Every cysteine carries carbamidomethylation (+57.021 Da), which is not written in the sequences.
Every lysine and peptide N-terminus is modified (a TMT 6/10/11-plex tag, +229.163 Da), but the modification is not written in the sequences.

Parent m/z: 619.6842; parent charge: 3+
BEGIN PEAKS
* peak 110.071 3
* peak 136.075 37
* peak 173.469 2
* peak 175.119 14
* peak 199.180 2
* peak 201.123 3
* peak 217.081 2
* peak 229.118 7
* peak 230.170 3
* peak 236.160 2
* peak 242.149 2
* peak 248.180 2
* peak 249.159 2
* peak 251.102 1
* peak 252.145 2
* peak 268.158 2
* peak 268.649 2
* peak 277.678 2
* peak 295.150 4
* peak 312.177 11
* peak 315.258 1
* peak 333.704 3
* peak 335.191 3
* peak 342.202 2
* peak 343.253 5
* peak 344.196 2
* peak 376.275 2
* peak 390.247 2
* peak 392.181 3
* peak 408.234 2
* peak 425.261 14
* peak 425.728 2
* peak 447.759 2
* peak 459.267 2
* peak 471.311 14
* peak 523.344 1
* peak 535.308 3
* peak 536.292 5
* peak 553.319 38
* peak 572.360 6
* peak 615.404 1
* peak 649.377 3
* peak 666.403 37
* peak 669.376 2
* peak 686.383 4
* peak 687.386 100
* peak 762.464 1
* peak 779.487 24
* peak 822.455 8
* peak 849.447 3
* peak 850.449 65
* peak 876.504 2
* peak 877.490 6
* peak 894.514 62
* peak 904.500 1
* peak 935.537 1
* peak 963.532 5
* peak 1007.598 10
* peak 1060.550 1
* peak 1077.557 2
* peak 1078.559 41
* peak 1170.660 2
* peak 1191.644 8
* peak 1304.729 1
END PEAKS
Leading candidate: LQTDYIDLLQIHR - confident, 99%
Modifications: only the fixed ones | Chemical formula: C81[13C]4H138N21[15N]O24 | Matched intensity: 94% | Species: Chaetomium thermophilum | Measured neutral mass: 1856.031 Da | Residues the ladder does not order: none
Fragment matches:
110.071 Imm-H
136.075 Imm-Y
175.119 y(1)+
201.123 ID-CO internal
217.081 TD internal
229.118 ID internal
230.170 intact tag
242.149 LQ internal
268.649 y(4)-NH3++
295.150 y(2)-NH3+
312.177 y(2)+
315.258 a(1)+
333.704 y(5)++
342.202 IDL internal
343.253 b(1)+
390.247 y(6)++
392.181 DYI internal
408.234 y(3)-NH3+
425.261 y(3)+
447.759 y(7)++
471.311 b(2)+
535.308 y(4)-H2O+
536.292 y(4)-NH3+
553.319 y(4)+
572.360 b(3)+
649.377 y(5)-NH3+
666.403 y(5)+
669.376 b(4)-H2O+
687.386 b(4)+
762.464 y(6)-NH3+
779.487 y(6)+
822.455 a(5)+
850.449 b(5)+
876.504 y(7)-H2O+
877.490 y(7)-NH3+
894.514 y(7)+
935.537 a(6)+
963.532 b(6)+
1007.598 y(8)+
1060.550 b(7)-H2O+
1078.559 b(7)+
1170.660 y(9)+
1191.644 b(8)+
1304.729 b(9)+

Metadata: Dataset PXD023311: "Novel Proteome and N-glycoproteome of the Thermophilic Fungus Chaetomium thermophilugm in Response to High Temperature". The sample was sourced from Thermochaetoides thermophila. The protease used was trypsin. Spectra were acquired by HCD fragmentation; the instrument was Q Exactive Plus.